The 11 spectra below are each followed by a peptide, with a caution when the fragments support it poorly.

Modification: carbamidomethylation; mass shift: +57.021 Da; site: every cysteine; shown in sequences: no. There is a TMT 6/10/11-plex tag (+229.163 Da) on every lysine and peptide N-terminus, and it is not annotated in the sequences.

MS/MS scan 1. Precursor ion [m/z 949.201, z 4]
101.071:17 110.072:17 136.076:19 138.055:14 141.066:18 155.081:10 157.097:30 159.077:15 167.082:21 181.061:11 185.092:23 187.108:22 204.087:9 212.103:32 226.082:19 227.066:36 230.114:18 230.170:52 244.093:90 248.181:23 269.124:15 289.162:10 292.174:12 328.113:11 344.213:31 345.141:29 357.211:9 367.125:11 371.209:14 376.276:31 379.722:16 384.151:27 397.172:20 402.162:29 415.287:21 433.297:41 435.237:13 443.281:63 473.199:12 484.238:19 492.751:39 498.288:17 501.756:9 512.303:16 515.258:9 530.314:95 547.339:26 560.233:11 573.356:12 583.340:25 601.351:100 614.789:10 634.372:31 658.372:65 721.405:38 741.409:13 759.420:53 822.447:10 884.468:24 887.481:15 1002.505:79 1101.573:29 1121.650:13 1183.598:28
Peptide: unknown

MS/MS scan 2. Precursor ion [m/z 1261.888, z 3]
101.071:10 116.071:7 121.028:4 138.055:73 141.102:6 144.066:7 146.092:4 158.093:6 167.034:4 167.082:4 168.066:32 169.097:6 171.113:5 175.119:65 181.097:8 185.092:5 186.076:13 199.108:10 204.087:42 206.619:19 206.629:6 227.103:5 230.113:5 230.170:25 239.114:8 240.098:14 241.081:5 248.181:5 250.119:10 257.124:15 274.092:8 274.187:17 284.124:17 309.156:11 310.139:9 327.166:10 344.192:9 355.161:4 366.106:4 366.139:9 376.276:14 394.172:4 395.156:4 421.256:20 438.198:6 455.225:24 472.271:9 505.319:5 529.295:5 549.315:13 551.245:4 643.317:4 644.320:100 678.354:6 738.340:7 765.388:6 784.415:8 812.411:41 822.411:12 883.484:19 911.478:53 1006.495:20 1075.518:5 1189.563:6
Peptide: unidentified

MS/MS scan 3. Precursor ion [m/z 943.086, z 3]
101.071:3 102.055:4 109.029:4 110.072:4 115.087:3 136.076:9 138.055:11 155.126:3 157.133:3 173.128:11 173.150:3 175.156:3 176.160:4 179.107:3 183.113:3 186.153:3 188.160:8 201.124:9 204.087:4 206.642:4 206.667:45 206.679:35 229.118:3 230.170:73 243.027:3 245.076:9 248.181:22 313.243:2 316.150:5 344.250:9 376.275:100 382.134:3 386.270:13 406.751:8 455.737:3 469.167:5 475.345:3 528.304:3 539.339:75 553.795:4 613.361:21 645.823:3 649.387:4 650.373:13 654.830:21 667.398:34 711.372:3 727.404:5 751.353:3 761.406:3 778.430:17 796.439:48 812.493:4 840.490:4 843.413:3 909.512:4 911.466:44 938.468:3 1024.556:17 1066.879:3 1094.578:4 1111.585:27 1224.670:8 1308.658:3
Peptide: no reliable match

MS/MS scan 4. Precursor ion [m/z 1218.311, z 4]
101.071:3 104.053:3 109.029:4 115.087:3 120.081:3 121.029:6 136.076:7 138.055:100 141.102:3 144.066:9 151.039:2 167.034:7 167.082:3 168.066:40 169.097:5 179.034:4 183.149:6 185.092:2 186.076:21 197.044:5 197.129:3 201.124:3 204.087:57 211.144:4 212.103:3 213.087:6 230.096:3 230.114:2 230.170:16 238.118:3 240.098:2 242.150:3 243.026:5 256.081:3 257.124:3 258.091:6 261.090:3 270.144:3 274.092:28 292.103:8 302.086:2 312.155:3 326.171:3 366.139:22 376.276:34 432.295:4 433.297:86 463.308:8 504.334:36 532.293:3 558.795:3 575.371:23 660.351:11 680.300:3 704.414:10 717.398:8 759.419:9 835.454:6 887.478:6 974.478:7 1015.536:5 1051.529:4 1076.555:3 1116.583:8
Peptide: no confident match

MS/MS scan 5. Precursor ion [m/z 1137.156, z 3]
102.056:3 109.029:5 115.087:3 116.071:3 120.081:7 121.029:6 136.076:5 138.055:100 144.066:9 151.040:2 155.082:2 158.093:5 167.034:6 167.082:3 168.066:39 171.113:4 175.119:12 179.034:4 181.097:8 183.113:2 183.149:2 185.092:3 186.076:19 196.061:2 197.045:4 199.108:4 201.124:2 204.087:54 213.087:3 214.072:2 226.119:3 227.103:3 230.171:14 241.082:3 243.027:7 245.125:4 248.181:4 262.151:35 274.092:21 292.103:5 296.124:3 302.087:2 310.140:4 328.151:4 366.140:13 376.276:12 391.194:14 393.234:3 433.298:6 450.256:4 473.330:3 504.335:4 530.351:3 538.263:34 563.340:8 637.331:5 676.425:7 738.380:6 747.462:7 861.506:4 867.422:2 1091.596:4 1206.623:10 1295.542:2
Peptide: unidentified

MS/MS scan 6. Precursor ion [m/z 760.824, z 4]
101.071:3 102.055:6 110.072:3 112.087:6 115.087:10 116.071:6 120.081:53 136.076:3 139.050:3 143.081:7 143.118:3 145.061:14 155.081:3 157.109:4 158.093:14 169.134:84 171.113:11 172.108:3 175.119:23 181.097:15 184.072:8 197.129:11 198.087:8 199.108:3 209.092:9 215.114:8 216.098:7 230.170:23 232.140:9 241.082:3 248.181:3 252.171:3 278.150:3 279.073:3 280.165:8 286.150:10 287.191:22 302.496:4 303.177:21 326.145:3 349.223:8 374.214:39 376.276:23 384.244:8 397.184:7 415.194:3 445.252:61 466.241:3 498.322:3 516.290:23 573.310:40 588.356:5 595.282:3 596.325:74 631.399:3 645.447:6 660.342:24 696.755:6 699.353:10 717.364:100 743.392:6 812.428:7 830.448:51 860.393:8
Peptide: GPPDFS(+79.97)S(+79.97)DEEREPT(+79.97)PVLGSGAAAAGR via the M+1 peak
Confidence in the match: 99%
PTMs: phosphorylation on S6, phosphorylation on S7 and phosphorylation on T14
Formula: C116[13C]4H191N33[15N]O52P3
Residues whose order the peaks leave open: P3-D4, S6-V16
Annotation:
102.055,immonium E
112.087,immonium R-NH3
115.087,AA-CO internal
120.081,immonium F
143.081,AA internal
143.118,LG-CO internal
145.061,GS internal
157.109,y1-H2O
158.093,y1-NH3
169.134,PV-CO internal
171.113,LG internal
175.119,y1
197.129,PV internal
198.087,SGA-H2O internal
215.114,y2-NH3
216.098,SGA internal
230.170,cleaved tag
232.140,y2
279.073,PT(+79.97) internal
286.150,y3-NH3
287.191,b1
303.177,y3
374.214,y4
384.244,b2
397.184,EER-H2O internal
415.194,EER internal
445.252,y5
516.290,y6
573.310,y7
596.325,b4
660.342,y8
699.353,y9-H2O
717.364,y9
743.392,b5
830.448,y10

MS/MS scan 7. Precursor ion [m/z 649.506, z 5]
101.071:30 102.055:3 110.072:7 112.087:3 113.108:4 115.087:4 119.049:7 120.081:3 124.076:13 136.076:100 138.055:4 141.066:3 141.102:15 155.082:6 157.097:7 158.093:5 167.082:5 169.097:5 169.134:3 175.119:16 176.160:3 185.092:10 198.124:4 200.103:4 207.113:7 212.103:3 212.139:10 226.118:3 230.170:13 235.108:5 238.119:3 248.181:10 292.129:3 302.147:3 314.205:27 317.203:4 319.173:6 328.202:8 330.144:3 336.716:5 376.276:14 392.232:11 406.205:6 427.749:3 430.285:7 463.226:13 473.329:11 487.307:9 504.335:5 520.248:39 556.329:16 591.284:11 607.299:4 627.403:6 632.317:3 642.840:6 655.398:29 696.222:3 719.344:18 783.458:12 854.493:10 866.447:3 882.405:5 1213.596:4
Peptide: SLGS(+79.97)VQAPSYGARPVSSAAS(+79.97)VYAGAGGSGSR
Confidence in the match: 30%
Not ruled out: SLGS(+79.97)VQAPSYGARPVSS(+79.97)AASVYAGAGGSGSR, 25%; SLGS(+79.97)VQAPSYGARPVS(+79.97)SAASVYAGAGGSGSR, 25%; SLGS(+79.97)VQAPS(+79.97)YGARPVSSAASVYAGAGGSGSR, 15%
These differ only in where the modification sits.
Annotation (best match):
101.071,immonium Q
112.087,immonium R-NH3
136.076,immonium Y
141.102,AP-CO internal
157.097,PS-CO internal
158.093,y1-NH3
167.082,PS-H2O internal
169.097,AP internal
175.119,y1
185.092,PS internal
200.103,QA internal
207.113,YA-CO internal
230.170,cleaved tag
235.108,YA internal
292.129,YGA internal
302.147,y3-NH3
317.203,b1
319.173,y3
406.205,y4
430.285,b2
463.226,y5
487.307,b3
520.248,y6
556.329,b4-H3PO4
591.284,y7
632.317,PSYGAR internal
655.398,b5-H3PO4
719.344,y9
783.458,b6-H3PO4
854.493,b7-H3PO4
882.405,y10

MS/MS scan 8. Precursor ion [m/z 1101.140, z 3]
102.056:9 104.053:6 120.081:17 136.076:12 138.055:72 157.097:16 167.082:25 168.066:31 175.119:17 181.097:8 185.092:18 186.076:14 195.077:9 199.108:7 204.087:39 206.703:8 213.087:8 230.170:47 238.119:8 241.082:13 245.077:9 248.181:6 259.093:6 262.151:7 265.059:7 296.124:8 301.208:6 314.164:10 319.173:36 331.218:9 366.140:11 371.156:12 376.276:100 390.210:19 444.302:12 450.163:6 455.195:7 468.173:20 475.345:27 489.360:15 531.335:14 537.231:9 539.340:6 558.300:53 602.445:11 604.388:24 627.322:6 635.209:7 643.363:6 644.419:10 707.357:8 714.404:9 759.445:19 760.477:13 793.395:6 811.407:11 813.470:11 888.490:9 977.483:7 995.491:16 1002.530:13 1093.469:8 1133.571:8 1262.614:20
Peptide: not identified

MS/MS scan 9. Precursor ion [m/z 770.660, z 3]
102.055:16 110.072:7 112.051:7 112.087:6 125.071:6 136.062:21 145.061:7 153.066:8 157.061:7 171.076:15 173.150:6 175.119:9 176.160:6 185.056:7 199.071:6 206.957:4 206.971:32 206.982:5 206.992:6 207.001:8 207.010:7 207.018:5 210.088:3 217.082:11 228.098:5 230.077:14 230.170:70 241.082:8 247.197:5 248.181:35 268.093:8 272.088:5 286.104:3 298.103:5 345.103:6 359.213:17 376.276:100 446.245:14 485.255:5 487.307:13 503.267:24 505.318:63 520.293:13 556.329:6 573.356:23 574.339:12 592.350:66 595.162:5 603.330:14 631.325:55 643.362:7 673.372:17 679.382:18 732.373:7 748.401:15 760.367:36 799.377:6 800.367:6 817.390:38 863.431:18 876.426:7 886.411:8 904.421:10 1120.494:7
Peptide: ESGQEGSTDNDDS(+79.97)SSEK
Confidence in the match: 95%
PTMs: phosphorylation on S13
Formula: C81[13C]8H143N22[15N]2O45P
Residues whose order the peaks leave open: T8-D9, N10-S13
Annotation:
102.055,immonium E
145.061,SG internal
199.071,TD-H2O internal
217.082,TD internal
230.077,DN internal
230.170,cleaved tag
345.103,DND internal
359.213,b1
376.276,y1
446.245,b2
485.255,b3-H2O
487.307,y2-H2O
503.267,b3
505.318,y2
574.339,y3-H2O
592.350,y3
603.330,a4
631.325,b4
679.382,y4
732.373,a5
748.401,y5-H3PO4
760.367,b5
799.377,b6-H2O
800.367,b6-NH3
817.390,b6
863.431,y6-H3PO4
876.426,a7
886.411,b7-H2O
904.421,b7
1120.494,b9

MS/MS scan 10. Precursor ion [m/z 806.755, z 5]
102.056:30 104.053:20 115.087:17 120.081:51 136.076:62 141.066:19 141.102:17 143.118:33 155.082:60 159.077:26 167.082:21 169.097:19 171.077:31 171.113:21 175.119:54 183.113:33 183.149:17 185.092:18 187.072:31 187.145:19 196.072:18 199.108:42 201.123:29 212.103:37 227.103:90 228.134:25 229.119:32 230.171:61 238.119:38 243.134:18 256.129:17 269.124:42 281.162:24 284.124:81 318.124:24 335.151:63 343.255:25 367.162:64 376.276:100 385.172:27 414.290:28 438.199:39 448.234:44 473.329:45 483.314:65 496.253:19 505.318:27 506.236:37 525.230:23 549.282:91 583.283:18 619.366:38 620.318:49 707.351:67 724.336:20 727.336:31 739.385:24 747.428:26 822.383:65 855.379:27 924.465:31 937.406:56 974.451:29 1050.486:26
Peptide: no confident match

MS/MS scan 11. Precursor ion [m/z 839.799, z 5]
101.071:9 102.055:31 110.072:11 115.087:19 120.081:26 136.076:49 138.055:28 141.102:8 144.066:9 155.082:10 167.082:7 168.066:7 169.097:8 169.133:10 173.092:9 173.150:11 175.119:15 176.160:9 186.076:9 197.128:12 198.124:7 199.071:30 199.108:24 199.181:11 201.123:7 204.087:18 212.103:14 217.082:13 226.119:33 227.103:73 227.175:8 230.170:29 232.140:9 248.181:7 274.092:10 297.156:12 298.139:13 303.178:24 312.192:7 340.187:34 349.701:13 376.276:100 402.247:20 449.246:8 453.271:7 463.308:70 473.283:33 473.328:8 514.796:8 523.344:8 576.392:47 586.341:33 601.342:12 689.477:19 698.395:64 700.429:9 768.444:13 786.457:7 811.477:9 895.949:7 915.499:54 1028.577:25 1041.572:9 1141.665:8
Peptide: unassigned

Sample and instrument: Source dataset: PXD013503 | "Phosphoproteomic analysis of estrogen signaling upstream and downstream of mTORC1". organism=Homo sapiens. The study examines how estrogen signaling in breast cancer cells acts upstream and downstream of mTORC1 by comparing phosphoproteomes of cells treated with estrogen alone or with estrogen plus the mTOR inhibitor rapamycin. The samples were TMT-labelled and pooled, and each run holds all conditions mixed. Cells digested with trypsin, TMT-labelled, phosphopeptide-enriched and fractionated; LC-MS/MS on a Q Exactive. Data acquired on Q Exactive.